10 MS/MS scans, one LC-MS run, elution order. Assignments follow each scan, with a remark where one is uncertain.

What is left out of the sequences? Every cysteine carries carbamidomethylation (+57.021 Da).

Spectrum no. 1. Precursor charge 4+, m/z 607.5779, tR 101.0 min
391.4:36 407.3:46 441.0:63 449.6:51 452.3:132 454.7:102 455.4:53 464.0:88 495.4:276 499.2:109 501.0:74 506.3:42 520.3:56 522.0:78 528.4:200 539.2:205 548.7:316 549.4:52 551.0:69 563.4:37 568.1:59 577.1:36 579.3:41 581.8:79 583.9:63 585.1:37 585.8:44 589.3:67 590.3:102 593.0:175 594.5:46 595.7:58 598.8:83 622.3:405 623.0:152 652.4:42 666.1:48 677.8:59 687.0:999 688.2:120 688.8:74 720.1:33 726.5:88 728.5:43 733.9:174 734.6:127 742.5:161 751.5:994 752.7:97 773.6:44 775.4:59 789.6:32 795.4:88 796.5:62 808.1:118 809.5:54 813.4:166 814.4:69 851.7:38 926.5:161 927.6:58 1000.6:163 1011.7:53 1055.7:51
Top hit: NIHPTYSLEEFVNSLEK(+8)PR(+10)K(+8)
Confidence in the match: 99%
Precursor mass error: +0.9 ppm | Source protein: 6-phosphogluconate dehydrogenase, decarboxylating (gnd, Q931R3) | Protein positions: 49-68 | Organism: Staphylococcus aureus
Fragment annotation: 464.0 b8++, 528.4 b9++, 539.2 y13+++, 548.7 y9++, 563.4 b5+, 593.0 b10++, 622.3 y10++, 687.0 y11++, 726.5 b6+, 742.5 y12-H2O++, 751.5 y12++, 795.4 b7-H2O+, 808.1 y13++, 813.4 b7+, 814.4 b7+ M+1, 851.7 y14++, 926.5 b8+, 927.6 b8+ M+1, 1055.7 b9+

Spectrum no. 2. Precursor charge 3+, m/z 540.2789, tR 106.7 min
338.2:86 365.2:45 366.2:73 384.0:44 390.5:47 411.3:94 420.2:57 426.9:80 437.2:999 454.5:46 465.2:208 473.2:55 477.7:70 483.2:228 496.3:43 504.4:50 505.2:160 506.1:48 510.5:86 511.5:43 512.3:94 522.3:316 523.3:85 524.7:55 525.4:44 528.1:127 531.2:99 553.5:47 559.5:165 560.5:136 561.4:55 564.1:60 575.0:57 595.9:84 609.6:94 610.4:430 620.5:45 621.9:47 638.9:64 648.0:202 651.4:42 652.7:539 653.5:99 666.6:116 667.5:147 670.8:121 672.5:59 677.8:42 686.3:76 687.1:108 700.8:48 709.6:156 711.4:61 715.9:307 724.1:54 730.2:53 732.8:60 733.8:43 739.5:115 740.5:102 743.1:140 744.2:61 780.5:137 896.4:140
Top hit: TSPYDFQGLGVEGLK(+8)
Confidence in the match: 99%
Precursor mass error: +1.2 ppm | Source protein: DAHP synthetase-chorismate mutase (NWMN_1630, A0A0H3K927) | Protein positions: 158-172 | Organism: Staphylococcus aureus
Fragment annotation: 411.3 b7-H2O++, 437.2 y4-NH3+, 505.2 b9++, 553.5 y5+, 564.1 b5+, 610.4 y6+, 648.0 b12++, 667.5 y12++ or b13-H2O++, 711.4 b6+, 715.9 y13++, 780.5 y8+, 896.4 b8+

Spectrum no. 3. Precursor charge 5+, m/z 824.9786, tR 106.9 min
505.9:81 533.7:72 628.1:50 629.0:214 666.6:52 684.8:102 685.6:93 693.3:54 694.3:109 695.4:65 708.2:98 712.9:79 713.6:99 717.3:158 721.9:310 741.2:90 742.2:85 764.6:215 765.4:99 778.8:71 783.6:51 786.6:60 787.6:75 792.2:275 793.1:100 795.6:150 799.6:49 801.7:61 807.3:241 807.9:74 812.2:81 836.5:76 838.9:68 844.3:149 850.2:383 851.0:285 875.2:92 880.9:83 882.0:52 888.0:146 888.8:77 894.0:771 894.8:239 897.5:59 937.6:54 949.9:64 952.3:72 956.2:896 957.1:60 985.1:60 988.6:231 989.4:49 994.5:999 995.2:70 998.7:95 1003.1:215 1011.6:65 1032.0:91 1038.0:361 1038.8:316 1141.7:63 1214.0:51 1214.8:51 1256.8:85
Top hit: IGETHEGASQMDWMEQEQDR(+10)GITITSAATTAAWEGHR(+10)
Confidence in the match: 99%
Precursor mass error: +0.3 ppm | Source protein: Elongation factor G (fusA, A6QEJ9) | Protein positions: 40-76 | Organism: Staphylococcus aureus
Fragment annotation: 505.9 b10++, 629.0 b12++, 684.8 y13++, 694.3 y5+, 721.9 b13++, 764.6 y21+++, 787.6 b14++, 792.2 y15++, 795.6 b8+, 807.3 y22+++, 836.5 y7+, 850.2 y23+++, 880.9 b23+++, 894.0 y24+++, 937.6 y8+, 956.2 y25+++, 994.5 y26+++, 1038.0 y27+++, 1038.8 y9+, 1141.7 b11+

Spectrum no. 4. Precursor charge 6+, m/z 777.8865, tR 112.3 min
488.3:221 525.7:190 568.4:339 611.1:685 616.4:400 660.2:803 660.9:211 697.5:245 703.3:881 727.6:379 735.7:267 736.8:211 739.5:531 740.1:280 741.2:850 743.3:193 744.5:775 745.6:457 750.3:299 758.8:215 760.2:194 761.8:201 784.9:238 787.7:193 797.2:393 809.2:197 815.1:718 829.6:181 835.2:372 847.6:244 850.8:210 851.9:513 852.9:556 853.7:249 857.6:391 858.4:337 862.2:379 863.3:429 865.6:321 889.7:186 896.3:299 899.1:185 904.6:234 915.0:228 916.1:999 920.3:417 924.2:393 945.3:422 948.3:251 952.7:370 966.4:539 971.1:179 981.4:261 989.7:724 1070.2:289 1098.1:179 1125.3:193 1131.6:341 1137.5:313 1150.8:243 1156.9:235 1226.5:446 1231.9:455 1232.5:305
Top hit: AK(+8)ELK(+8)EEHGYFEPQQFENPANPEVHELTTGPELLQQFEGK(+8)
Confidence in the match: 90%
Precursor mass error: -0.5 ppm | Source protein: Cysteine synthase (cysK, P63870) | Protein positions: 131-170 | Organism: Staphylococcus aureus
Fragment annotation: 488.3 y4+, 616.4 y5+, 697.5 b6-H2O+, 739.5 b12++, 744.5 y6+, 745.6 y6+ M+1, 784.9 y14++, 815.1 y22+++, 857.6 y7+, 916.1 b15++, 1070.2 b27+++, 1137.5 y20++ or b29+++, 1231.9 b32+++

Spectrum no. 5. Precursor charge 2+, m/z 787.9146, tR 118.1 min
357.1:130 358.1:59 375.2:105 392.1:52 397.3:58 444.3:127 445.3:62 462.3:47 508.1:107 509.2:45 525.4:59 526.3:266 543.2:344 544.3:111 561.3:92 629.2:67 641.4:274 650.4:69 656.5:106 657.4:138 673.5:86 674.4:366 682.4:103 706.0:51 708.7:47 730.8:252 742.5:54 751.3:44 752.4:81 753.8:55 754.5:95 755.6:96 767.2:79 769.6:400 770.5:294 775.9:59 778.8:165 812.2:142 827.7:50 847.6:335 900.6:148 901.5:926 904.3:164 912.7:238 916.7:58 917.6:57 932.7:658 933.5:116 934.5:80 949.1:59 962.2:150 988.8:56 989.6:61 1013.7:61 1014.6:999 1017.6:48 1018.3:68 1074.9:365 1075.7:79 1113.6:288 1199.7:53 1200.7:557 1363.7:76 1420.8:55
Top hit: NPYSVILFDEIEK(+8)
Confidence in the match: 99%
Precursor mass error: +1.7 ppm | Source protein: ATP-dependent Clp protease ATP-binding subunit ClpL (clpL, Q99R88) | Protein positions: 522-534 | Organism: Staphylococcus aureus
Fragment annotation: 357.1 b3-H2O+, 375.2 b3+, 397.3 y3+, 444.3 b4-H2O+, 462.3 b4+, 508.1 y8++, 526.3 y4+, 543.2 b5-H2O+, 561.3 b5+, 641.4 y5+, 656.5 b6-H2O+, 657.4 b6-NH3+, 673.5 y11-H2O++, 674.4 b6+, 682.4 y11++, 730.8 y12++, 778.8 parent-H2O++, 901.5 y7+, 934.5 b8+, 1014.6 y8+, 1113.6 y9+, 1200.7 y10+, 1363.7 y11+, 1420.8 b12+

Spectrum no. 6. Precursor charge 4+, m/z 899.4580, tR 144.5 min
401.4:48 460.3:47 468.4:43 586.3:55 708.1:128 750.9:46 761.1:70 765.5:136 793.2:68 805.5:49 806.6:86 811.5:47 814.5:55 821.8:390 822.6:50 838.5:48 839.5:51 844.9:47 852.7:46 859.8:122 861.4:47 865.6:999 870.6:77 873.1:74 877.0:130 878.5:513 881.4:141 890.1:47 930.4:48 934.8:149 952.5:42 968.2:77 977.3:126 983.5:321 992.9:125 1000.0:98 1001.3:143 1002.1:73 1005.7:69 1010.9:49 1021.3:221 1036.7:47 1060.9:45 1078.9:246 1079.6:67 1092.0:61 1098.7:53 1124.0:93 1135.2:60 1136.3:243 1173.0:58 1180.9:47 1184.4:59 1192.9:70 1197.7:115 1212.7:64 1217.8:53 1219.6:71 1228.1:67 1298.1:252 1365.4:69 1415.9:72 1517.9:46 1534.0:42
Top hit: ATDATIDSLLPLLDDGDILIDGGNTNYQDTIR(+10)R(+10)
Confidence in the match: 90%
Precursor mass error: +1.8 ppm | Source protein: 6-phosphogluconate dehydrogenase, decarboxylating (gnd, Q931R3) | Protein positions: 78-110 | Organism: Staphylococcus aureus
Fragment annotation: 460.3 b5+, 708.1 y12++, 765.5 y13++, 806.6 b16++, 821.8 y14++, 865.6 y23+++, 878.5 y15++, 977.3 b19++, 983.5 b10-H2O+ or y17-H2O++, 992.9 y17++, 1001.3 b10+, 1002.1 b10+ M+1, 1021.3 y18++, 1078.9 y19++, 1098.7 b11+, 1136.3 y20++, 1298.1 y23++

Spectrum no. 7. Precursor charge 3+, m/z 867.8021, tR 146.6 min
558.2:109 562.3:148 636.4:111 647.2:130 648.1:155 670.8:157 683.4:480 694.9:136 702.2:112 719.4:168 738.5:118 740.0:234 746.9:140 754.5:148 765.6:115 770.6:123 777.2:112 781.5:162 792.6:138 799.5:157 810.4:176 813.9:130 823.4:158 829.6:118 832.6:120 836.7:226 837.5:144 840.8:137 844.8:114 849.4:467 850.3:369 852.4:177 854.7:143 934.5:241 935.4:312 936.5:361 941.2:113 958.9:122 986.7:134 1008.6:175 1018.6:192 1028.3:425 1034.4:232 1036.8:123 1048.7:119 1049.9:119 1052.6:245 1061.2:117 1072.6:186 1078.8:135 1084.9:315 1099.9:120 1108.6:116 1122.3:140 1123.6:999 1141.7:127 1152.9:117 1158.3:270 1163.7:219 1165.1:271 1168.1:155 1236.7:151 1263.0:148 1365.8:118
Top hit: NVEQAGAVALVLEAIPNDLAEEISK(+8)
Confidence in the match: 60%
Fragment annotation: 648.1 b13++, 683.4 b14++, 740.0 b15++, 823.4 b9-NH3+, 936.5 b10-NH3+, 1052.6 b11+, 1123.6 y10+, 1236.7 y11+, 1365.8 b14+

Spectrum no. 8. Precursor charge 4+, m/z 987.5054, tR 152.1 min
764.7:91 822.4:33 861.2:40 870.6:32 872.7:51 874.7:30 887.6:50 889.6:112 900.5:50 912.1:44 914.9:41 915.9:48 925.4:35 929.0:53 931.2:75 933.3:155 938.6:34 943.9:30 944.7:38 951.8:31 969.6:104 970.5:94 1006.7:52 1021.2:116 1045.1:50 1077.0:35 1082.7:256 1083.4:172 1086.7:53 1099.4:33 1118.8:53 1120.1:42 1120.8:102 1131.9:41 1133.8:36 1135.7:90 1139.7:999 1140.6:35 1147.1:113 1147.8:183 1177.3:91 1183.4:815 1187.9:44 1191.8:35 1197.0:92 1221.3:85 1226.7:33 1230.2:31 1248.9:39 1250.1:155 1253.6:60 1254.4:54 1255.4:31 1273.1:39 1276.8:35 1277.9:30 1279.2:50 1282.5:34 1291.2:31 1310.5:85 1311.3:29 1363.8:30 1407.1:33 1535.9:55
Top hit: LSSIMGLNATFIFTHDSIAVGEDGPTHEPIEQLAGLR(+10)
Confidence in the match: 75%
Fragment annotation: 764.7 y14++, 1006.7 y9+, 1021.2 y28+++, 1082.7 y30+++, 1135.7 y10+ or b11+, 1139.7 y32+++, 1276.8 y24++

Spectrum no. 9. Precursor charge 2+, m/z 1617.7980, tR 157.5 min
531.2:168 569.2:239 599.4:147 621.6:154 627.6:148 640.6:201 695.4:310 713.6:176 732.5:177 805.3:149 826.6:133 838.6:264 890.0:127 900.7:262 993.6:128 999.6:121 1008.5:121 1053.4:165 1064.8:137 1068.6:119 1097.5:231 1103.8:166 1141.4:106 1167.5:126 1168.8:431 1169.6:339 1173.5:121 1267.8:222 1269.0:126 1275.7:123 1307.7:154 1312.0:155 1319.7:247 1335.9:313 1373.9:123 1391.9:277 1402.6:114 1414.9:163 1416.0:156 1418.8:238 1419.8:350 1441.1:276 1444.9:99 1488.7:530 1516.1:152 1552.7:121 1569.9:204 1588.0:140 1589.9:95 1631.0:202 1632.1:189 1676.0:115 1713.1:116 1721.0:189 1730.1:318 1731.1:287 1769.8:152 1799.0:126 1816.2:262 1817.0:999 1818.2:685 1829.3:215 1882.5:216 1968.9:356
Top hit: NVDVDAYEVGQEVSVDTFVAGDVIDVTGVSK(+8)
Confidence in the match: 90%
Precursor mass error: +3.3 ppm | Source protein: Large ribosomal subunit protein uL3 (rplC, A6QJ92) | Protein positions: 93-123 | Organism: Staphylococcus aureus
Fragment annotation: 713.6 y7+, 826.6 y8+, 1168.8 y12+, 1267.8 y13+, 1269.0 y13+ M+1, 1319.7 b12+, 1414.9 y14+, 1416.0 y14+ M+1, 1418.8 b13+, 1488.7 b14-NH3+, 1631.0 y16+, 1632.1 y16+ M+1, 1730.1 y17+, 1731.1 y17+ M+1, 1799.0 y18-H2O+, 1817.0 y18+, 1818.2 y18+ M+1

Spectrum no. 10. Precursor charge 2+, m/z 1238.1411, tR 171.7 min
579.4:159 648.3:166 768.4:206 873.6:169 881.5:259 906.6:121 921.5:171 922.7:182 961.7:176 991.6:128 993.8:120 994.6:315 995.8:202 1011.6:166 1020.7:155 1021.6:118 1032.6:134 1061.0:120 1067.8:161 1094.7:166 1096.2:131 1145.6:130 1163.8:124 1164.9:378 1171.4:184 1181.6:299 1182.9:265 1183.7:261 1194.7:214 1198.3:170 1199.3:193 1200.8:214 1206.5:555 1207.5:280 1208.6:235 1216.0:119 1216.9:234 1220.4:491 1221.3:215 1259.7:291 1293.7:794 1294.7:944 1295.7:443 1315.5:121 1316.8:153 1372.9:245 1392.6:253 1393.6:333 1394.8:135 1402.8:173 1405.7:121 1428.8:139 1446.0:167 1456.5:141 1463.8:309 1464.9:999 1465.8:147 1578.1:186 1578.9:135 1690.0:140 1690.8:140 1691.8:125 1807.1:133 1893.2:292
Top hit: QGVQGISDLIAVSGEVN(deam)LDFADVK
Confidence in the match: 85%
Other possibilities: QGVQGISDLIAVSGEVNLDFADVK as its M+1 isotope (confidence 5%)
The 1 Da shift has two readings: isotope or deamidation.
Precursor mass error: +5.5 ppm
Fragment annotation, taking the likeliest candidate: 579.4 y5+, 768.4 b8-NH3+, 881.5 b9-NH3+, 922.7 y8+, 994.6 b10-NH3+ or y19-H2O++, 1011.6 b10+, 1096.2 y21++, 1145.6 y22++, 1163.8 b12-H2O+, 1181.6 b12+, 1294.7 y12+, 1295.7 y12+ M+1, 1393.6 y13+, 1464.9 y14+, 1465.8 y14+ M+1, 1578.1 y15+, 1578.9 y15+ M+1, 1893.2 y18+

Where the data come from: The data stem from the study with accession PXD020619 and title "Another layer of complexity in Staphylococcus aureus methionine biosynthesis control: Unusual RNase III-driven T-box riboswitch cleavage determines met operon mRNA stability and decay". This sample is of Staphylococcus aureus subsp. aureus str. Newman origin. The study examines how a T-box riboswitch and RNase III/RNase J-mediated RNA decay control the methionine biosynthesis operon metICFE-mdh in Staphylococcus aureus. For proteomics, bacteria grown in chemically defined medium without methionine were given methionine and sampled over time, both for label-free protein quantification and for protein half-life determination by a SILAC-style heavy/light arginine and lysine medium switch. Digestion protease: trypsin. Acquired with CID fragmentation. Fragments were measured at unit resolution, so match them within 0.5 m/z.